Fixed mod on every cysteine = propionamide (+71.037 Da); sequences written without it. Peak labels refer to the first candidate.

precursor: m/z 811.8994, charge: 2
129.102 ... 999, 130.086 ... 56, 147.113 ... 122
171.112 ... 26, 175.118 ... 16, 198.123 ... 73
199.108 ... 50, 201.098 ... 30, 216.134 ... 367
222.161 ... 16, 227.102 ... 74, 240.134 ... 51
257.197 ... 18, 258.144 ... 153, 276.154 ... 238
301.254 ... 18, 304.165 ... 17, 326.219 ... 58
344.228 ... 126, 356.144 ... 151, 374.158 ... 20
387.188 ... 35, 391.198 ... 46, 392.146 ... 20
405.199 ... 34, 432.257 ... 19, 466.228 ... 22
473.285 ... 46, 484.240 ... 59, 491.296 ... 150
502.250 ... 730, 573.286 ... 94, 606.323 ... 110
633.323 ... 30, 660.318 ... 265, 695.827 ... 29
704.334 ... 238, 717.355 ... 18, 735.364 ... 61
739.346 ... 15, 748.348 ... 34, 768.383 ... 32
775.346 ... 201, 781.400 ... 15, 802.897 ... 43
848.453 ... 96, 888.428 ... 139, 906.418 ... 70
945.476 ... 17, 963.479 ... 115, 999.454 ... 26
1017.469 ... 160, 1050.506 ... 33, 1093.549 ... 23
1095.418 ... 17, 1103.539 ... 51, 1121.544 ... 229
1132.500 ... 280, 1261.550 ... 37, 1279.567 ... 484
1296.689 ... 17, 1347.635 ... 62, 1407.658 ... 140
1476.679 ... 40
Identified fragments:
- 147.113: y1 +K
- 276.154: y2 +E
- 405.199: y3 +E
- 502.250: y4 +P
- 573.286: y5 +A
- 660.318: y6 +S
- 775.346: y7 +D
- 888.428: y8 +I
- 1017.469: y9 +E
- 1132.500: y10 +D
- 1279.567: y11 +F
- 1407.658: y12 +K
- 704.334: y12++
- 768.383: y13++ +K
- 216.134: b2 +SK
- 344.228: b3 +K
- 491.296: b4 +F
- 606.323: b5 +D
- 735.364: b6 +E
- 848.453: b7 +I
- 963.479: b8 +D
- 1050.506: b9 +S
- 1121.544: b10 +A
- 1347.635: b12 +PE
- 1476.679: b13 +E
- 129.102: y1-H2O
- 130.086: y1-NH3
- 258.144: y2-H2O
- 387.188: y3-H2O
- 484.240: y4-H2O
- 999.454: y9-H2O
- 1261.550: y11-H2O
- 695.827: y12-NH3++
- 198.123: b2-H2O
- 199.108: b2-NH3
- 326.219: b3-H2O
- 473.285: b4-H2O
- 717.355: b6-H2O
- 1103.539: b10-H2O
- 1093.549: a10
- 802.897: precursor-H2O++
- 227.102: int PE
- 257.197: int KK
- 356.144: int PEE
- 391.198: int KFD
- 392.146: int FDE
Likeliest peptide: SKKFDEIDSAPEEK (prob. 99%)
PTMs: none
Share of listed intensity explained: 94%
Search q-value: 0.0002
From protein: Elongation factor Tu, chloroplastic (tufA, A0A891ZN32)
Position in protein: 44-57
Order not fixed by the main ion series: none

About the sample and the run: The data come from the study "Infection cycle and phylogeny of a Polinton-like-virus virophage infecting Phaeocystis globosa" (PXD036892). The study isolates and characterises a virophage (PgVV-14T) that co-infects the alga Phaeocystis globosa together with the giant virus PgV-14T. Proteomics was done on purified viral particles, a virophage-only lysate, and infected versus control cells at early, middle and late infection (4, 6 and 8 h). Conditions of this sample: method: Q Exactive HF. The enzyme used for digestion was trypsin. Fragment ions were generated by HCD.